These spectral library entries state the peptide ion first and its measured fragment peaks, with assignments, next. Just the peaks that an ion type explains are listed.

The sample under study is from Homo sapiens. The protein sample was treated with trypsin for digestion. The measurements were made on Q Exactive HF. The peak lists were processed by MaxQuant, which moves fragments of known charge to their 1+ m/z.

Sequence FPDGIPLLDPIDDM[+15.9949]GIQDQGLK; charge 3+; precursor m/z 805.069
147.113=21 <y1>
270.108=16 <int PDG>
317.218=22 <y3>
324.226=21 <int IPL>
326.171=43 <int LDP>
383.191=37 <int PDGI>
417.175=24 <b4>
428.246=18 <y4-NH3>
441.198=26 <int DPID>
445.279=26 <y4>
502.264=100 <a5>
530.258=78 <b5>
560.300=21 <y5>
671.339=24 <y6-NH3>
688.357=39 <y6>
740.395=20 <b7>
858.462=59 <y8>
968.498=76 <b9>
1171.558=22 <y11-CH4SO>
1235.546=27 <y11>
Confidence: confident